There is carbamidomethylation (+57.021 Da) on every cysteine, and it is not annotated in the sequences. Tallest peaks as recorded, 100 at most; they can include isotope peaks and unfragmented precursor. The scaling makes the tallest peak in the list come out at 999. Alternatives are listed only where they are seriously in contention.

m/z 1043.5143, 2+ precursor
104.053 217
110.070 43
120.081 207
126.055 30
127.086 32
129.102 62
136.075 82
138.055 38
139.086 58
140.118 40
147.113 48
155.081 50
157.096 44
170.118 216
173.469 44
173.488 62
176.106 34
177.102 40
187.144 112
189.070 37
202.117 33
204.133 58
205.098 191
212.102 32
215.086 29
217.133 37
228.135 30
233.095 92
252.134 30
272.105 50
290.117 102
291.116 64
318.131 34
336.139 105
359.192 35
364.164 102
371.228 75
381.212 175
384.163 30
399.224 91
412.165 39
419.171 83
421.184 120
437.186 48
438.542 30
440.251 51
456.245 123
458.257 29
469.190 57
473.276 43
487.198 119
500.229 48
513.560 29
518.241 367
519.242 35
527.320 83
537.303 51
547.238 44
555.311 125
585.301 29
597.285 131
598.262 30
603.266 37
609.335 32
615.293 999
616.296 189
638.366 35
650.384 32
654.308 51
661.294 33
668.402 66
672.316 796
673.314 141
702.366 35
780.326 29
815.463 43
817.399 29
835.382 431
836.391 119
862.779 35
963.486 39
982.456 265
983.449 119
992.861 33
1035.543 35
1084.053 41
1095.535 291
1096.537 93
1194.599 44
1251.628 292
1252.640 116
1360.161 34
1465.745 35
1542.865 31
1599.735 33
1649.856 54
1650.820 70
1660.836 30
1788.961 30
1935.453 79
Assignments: [(615.29, "y6"), (672.32, "y7"), (835.38, "y8"), (518.24, "y5"), (1251.63, "b11"), (1095.54, "y10"), (982.46, "y9"), (104.05, "immonium M"), (120.08, "immonium F"), (205.10, "b2"), (616.30, "y6 isotope"), (381.21, "int. PSK(hib)-H2O"), (673.31, "y7 isotope"), (555.31, "int. PSK(hib)GV"), (456.25, "int. PSK(hib)G"), (421.18, "y4"), (836.39, "y8 isotope"), (1252.64, "b11 isotope"), (336.14, "b3"), (364.16, "y3"), (290.12, "int. GMT"), (1096.54, "y10 isotope"), (233.10, "int. MT"), (399.22, "int. PSK(hib)"), (419.17, "b4-H2O"), (136.08, "immonium Y"), (371.23, "int. K(hib)GV"), (668.40, "int. PSK(hib)GVL"), (129.10, "y1-H2O"), (204.13, "y2"), (469.19, "int. PPGCG"), (1649.86, "y15"), (155.08, "int. GP"), (272.11, "int. GMT-H2O"), (147.11, "y1"), (437.19, "b4"), (1194.60, "y11"), (157.10, "int. GV"), (177.10, "a2"), (412.17, "int. PPGC"), (189.07, "int. GM"), (603.27, "b6-H2O"), (359.19, "int. SK(hib)G"), (519.24, "y5 isotope"), (1465.75, "y13"), (318.13, "b3-H2O"), (127.09, "int. GP-CO"), (598.26, "y6-NH3"), (252.13, "int. GPP"), (215.09, "int. MT-H2O"), (817.40, "b7-H2O")]
Best hit: FGMTPSK(hib)GVLFYGPPGCGK - very likely
Chemical formula: C96H144N22O26S2
Calculated monoisotopic mass: 2085.0064 Da
Bond coverage: 15 of 18
Neutral mass: 2085.014 Da
Order not fixed by the main ion series: F1-G2, P5-S6, K7-G8

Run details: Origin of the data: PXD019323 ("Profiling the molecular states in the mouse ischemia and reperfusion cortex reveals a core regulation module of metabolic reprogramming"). Sample from Mus musculus. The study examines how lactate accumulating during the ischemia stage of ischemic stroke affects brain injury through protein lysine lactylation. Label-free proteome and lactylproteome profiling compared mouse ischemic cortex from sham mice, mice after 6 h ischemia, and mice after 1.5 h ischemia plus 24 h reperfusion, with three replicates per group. Enzymatic digestion was performed using trypsin. Instrument and fragmentation method: Q Exactive Plus, HCD.